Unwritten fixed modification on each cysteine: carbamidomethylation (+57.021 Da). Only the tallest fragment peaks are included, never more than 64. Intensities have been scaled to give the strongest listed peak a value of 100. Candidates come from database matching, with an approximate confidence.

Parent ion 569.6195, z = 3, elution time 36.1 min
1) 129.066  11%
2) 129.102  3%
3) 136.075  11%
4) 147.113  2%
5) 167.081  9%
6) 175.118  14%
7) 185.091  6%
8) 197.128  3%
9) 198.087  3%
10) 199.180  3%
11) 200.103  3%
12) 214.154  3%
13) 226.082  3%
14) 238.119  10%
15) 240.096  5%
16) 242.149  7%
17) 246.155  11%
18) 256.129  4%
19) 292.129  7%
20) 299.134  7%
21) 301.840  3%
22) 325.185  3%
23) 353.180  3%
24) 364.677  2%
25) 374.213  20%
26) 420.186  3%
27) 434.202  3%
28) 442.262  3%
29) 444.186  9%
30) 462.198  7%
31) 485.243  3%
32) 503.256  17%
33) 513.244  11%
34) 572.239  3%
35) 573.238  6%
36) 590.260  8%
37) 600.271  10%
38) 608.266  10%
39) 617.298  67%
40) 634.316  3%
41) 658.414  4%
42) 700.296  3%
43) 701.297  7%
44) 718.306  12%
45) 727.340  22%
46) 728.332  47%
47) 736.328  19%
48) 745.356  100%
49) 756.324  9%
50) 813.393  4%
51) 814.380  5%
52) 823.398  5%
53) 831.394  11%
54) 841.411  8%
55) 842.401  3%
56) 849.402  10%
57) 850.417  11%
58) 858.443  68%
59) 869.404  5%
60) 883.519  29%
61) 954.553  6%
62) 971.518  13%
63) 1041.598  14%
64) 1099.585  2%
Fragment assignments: 129.07 = b2, 136.08 = immonium Y, 175.12 = y1, 198.09 = b3-H2O, 200.10 = int QA, 214.15 = int QI-CO, 242.15 = int QI, 246.16 = y2, 292.13 = int YQ, 299.13 = b4-H2O, 374.21 = y3, 420.19 = int YQQ, 462.20 = b5-H2O, 485.24 = y4-H2O, 503.26 = y4, 590.26 = b6-H2O, 600.27 = y5-NH3, 608.27 = b6, 617.30 = y5, 727.34 = y6-H2O, 728.33 = y6-NH3, 736.33 = b7, 745.36 = y6, 831.39 = b8-H2O, 841.41 = y7-NH3, 849.40 = b8, 858.44 = y7, 971.52 = y8, 1099.59 = y9
Candidates:
- AGSTYQQIIQNEQAR, firm
Mods: none | Elemental formula: C71H115N23O26 | Calculated monoisotopic mass: 1705.8384 Da | Mass error: -1.0 ppm | Cleavages seen: 10 of 14 | Protein: Probable aspartic-type endopeptidase OPSB (SMACR_00494, A0A8S8ZWZ0) | Organism: Sordaria macrospora | Residues whose order the peaks leave open: A1-G2, S3-Q6

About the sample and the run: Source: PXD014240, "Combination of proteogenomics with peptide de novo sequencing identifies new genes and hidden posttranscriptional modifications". The biological source of the sample is Sordaria macrospora. Proteogenomics study refining the genome annotation of the model fungus Sordaria macrospora by combining database searches, six-frame translation and de novo peptide sequencing. Wild-type mycelium was grown in different media (BMM, CM, SWG) and for different times (2 to 7 days) to cover developmental and physiological states, including detection of A-to-I RNA editing events. Sample details: strain: R19027 (wild type); genotype: wild type; genome: PRJNA391581; material: mycelium; time: 7 days; medium: BMM liquid medium; method: trypsin digestion, pH 8. enzyme=trypsin.